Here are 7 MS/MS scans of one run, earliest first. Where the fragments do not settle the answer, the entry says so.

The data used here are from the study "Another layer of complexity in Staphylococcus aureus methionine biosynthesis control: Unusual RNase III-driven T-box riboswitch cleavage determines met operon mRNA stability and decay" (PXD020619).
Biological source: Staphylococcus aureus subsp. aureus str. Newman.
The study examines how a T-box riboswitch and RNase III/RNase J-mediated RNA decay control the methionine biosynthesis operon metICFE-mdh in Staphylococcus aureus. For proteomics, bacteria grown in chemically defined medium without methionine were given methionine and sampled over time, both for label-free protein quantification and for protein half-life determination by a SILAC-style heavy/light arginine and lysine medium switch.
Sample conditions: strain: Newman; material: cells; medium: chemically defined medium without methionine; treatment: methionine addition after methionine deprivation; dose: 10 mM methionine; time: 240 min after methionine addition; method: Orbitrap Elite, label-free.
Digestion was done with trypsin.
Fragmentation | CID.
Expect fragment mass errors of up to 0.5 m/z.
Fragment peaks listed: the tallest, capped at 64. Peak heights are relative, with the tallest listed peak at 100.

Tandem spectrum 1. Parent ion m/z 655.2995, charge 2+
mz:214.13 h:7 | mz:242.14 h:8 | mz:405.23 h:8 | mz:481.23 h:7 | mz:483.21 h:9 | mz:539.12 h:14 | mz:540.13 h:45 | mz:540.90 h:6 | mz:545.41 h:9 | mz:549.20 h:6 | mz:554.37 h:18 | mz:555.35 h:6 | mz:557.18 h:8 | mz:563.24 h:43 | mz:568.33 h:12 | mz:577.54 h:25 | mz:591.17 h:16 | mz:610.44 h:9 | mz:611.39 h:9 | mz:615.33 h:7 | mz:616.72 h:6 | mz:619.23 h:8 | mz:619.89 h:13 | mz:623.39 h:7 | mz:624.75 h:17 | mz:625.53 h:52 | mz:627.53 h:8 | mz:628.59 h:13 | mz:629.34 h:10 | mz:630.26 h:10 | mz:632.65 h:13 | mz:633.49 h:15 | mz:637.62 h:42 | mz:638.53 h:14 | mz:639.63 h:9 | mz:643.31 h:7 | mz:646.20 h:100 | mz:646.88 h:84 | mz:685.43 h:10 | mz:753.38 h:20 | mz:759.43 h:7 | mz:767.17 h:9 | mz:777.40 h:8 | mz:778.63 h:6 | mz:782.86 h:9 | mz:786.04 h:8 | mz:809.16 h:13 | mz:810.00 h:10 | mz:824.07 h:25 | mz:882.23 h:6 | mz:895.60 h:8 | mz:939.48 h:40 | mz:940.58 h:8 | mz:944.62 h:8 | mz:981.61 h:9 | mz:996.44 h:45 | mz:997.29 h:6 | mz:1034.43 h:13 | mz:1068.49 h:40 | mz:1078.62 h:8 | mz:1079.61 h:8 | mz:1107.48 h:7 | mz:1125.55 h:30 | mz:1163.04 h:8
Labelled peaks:
753.38,y(5)
939.48,y(7)
996.44,y(8)
1125.55,y(9)
563.24,y(9)++
619.89,y(10)++
557.18,b(6)
685.43,b(7)
1034.43,b(9)
1107.48,y(9)-H2O
554.37,y(9)-H2O++
646.20,prec-H2O++
940.58,y(7) M+1
997.29,y(8) M+1
Top candidate: ALEGDAQYE(cam)EK, uncertain

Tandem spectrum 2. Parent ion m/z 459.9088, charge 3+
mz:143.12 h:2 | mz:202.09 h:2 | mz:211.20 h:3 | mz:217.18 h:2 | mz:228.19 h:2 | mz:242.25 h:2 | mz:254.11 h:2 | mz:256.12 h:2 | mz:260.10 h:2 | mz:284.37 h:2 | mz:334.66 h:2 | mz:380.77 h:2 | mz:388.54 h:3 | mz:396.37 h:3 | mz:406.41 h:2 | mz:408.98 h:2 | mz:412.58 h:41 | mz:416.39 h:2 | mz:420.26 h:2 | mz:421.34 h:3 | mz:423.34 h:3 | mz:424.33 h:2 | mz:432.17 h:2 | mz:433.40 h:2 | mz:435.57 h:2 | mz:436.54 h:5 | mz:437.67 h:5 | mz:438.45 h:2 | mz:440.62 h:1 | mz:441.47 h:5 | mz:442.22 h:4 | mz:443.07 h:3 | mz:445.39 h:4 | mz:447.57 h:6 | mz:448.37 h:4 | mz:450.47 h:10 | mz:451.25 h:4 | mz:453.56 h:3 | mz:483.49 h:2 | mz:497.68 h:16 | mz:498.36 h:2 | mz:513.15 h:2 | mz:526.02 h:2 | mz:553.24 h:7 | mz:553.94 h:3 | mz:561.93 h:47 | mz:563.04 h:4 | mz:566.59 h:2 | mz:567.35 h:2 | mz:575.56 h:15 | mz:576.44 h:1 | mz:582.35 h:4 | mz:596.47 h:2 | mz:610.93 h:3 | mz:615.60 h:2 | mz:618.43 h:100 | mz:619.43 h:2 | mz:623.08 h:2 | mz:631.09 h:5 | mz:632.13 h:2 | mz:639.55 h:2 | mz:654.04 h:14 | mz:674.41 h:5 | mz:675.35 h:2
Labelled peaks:
497.68,y(8)++
561.93,y(9)++
618.43,y(10)++
412.58,y(10)+++
654.04,y(11)++
256.12,b(3)
Top candidate: AAIQ(deam)YAIDNNRK, uncertain; alternatively AAIQYAIDNN(deam)RK, outside chance; alternatively AAIQYAIDN(deam)NRK, outside chance

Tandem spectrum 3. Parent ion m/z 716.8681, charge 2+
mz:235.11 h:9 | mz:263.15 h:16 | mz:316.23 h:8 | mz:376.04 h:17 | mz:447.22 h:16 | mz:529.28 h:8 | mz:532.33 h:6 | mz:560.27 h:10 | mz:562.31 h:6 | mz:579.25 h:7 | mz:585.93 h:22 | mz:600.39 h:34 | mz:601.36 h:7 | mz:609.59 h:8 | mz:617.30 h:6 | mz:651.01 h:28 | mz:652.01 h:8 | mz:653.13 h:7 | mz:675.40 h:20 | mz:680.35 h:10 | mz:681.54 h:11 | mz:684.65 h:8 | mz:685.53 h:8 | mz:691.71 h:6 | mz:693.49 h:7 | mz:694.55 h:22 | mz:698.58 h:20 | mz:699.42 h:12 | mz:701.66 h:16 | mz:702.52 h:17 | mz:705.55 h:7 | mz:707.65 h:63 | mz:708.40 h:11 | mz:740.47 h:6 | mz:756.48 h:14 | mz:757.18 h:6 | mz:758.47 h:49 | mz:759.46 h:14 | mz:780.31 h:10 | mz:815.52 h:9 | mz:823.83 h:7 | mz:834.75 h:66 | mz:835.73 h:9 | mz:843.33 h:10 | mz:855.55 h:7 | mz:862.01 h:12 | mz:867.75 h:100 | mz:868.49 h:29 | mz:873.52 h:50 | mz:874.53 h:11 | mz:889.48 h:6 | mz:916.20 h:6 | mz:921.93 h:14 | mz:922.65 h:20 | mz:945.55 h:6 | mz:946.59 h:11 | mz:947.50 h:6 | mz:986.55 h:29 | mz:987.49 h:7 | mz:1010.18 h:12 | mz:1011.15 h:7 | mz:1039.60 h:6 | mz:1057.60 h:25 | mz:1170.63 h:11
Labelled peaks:
600.39,y(5)
758.47,y(7)
873.52,y(8)
986.55,y(9)
1057.60,y(10)
529.28,y(10)++
1170.63,y(11)
585.93,y(11)++
263.15,b(2)
447.22,b(4)
560.27,b(5)
675.40,b(6)
740.47,y(7)-H2O
855.55,y(8)-H2O
1039.60,y(10)-H2O
235.11,a(2)
532.33,a(5)
707.65,prec-H2O++
601.36,y(5) M+1
759.46,y(7) M+1
874.53,y(8) M+1
987.49,y(9) M+1
Top candidate: MMIALDGTPNK(cam)GK, favoured; alternatively MMIALDGTPNKGK(cam), outside chance

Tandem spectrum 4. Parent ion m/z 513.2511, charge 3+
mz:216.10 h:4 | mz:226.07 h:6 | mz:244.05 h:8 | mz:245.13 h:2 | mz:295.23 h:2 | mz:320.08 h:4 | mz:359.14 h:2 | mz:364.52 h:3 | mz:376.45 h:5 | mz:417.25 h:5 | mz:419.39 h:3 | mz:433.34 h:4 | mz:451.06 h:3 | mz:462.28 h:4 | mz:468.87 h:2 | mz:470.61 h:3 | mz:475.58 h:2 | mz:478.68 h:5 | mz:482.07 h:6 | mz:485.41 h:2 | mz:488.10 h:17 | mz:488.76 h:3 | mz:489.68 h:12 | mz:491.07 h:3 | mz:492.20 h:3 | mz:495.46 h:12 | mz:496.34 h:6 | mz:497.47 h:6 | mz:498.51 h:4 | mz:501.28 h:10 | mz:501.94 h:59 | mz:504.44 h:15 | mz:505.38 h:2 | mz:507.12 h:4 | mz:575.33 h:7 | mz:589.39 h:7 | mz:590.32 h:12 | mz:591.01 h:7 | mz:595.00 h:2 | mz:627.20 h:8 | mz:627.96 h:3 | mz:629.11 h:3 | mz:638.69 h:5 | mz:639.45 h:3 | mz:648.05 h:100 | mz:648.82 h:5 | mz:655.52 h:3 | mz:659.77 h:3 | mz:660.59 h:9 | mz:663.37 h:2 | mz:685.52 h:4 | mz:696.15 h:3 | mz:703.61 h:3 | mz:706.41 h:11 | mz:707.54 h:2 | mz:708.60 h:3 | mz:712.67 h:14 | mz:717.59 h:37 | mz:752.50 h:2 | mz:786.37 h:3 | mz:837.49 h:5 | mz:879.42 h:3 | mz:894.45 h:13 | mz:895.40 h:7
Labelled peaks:
417.25,y(3)
488.10,y(4)
589.39,y(5)
752.50,y(6)
648.05,y(10)++
712.67,y(11)++
244.05,b(2)
359.14,b(3)
786.37,b(6)
226.07,b(2)-H2O
216.10,a(2)
Top candidate: NEDWQLYTAGK(cam)R, favoured

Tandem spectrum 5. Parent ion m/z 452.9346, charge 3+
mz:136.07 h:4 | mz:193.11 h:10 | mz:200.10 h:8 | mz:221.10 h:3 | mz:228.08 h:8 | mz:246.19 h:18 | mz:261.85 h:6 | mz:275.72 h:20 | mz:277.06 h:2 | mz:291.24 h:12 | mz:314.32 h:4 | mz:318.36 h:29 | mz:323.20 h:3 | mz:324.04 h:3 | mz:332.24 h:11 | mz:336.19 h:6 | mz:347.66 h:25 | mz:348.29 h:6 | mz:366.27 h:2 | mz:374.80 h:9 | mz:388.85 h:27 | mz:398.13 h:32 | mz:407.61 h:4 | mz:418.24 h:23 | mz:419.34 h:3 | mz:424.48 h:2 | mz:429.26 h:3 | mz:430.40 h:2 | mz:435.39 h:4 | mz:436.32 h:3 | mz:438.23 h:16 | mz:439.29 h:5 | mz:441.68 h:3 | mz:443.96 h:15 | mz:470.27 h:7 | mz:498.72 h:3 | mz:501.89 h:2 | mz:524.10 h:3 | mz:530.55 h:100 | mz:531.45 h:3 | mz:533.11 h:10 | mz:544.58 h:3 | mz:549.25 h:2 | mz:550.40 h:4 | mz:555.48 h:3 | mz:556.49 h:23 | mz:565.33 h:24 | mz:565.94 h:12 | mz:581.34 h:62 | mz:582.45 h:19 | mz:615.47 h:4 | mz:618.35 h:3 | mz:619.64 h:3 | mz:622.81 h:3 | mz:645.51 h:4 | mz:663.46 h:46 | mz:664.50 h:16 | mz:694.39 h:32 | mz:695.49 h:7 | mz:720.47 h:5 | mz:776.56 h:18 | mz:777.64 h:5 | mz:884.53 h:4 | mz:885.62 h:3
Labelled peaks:
246.19,y(2)
418.24,y(4)
581.34,y(5)
291.24,y(5)++
694.39,y(6)
347.66,y(6)++
565.33,y(10)++
228.08,b(2)
550.40,b(5)
275.72,b(5)++
663.46,b(6)
332.24,b(6)++
776.56,b(7)
388.85,b(7)++
470.27,b(8)++
443.96,y(8)-H2O++
556.49,b(10)++ or y(10)-H2O++
136.07,Y immonium
419.34,y(4) M+1
582.45,y(5) M+1
664.50,b(6) M+1
695.49,y(6) M+1
777.64,b(7) M+1
Top candidate: (cam)-AVKPPIIYGDVK, favoured

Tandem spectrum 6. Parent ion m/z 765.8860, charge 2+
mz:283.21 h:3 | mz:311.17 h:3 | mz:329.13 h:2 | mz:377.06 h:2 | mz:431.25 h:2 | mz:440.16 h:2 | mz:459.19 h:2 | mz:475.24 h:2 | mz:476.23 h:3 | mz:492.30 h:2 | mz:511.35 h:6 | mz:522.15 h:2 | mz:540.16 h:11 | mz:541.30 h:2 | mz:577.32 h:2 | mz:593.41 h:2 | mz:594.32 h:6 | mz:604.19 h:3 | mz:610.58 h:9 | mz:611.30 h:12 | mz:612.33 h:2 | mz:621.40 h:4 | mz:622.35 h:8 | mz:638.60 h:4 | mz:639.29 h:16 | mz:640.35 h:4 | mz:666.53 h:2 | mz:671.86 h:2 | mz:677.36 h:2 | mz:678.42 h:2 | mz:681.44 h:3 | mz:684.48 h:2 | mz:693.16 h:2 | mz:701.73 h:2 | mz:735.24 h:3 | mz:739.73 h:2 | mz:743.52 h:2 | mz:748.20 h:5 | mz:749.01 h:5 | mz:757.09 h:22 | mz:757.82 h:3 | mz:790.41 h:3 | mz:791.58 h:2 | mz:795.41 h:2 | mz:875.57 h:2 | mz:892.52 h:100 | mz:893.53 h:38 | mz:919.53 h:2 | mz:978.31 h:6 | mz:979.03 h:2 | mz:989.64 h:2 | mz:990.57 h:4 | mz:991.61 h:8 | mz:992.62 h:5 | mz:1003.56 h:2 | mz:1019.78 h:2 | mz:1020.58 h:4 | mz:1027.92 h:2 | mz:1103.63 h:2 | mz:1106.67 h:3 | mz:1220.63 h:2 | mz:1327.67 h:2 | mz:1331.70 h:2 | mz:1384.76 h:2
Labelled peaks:
511.35,y(4)
681.44,y(6)
892.52,y(8)
991.61,y(9)
1106.67,y(10)
311.17,b(2)
540.16,b(4)
639.29,b(5)
1020.58,b(9)
522.15,b(4)-H2O
621.40,b(5)-H2O
622.35,b(5)-NH3
1003.56,b(9)-NH3
283.21,a(2)
611.30,a(5)
610.58,y(5) or y(11)++
757.09,prec-H2O++
541.30,b(4) M+1
640.35,b(5) M+1
893.53,y(8) M+1
992.62,y(9) M+1
Top candidate: YFNDVPNAVAH(cam)VK, favoured

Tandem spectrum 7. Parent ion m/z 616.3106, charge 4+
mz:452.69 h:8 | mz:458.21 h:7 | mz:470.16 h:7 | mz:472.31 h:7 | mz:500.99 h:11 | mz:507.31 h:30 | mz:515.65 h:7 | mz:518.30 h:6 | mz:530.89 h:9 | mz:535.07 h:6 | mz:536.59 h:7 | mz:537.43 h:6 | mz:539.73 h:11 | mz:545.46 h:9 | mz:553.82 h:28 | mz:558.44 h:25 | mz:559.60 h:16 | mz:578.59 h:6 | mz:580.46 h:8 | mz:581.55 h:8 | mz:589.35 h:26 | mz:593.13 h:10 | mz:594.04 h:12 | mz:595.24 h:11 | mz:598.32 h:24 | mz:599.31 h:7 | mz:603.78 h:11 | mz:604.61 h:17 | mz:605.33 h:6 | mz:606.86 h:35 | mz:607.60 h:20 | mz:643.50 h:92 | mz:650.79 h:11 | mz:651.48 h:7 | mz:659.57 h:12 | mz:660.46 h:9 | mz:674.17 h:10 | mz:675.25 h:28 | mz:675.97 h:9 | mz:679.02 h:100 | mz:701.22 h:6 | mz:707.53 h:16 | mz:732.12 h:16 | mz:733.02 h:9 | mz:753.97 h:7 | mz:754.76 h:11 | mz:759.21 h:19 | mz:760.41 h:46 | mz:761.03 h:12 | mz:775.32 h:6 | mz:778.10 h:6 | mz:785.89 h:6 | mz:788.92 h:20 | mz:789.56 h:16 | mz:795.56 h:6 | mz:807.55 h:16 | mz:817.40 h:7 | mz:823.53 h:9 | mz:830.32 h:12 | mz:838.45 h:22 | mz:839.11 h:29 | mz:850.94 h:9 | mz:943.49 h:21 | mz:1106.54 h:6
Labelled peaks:
545.46,y(4)
500.99,y(8)++
558.44,y(9)++
643.50,y(11)++
679.02,y(12)++
760.41,y(13)++
830.32,b(7)
943.49,b(8)
472.31,b(8)++
1106.54,b(9)
553.82,b(9)++
589.35,b(10)++
674.17,b(12)++
732.12,b(13)++
458.21,a(4)
Top candidate: AEERNDDLYAGIDLINN(deam)KLER, uncertain; alternatively AEERNDDLYAGIDLIN(deam)NKLER, uncertain
Protein: Ribosome hibernation promotion factor (hpf, Q99VM3)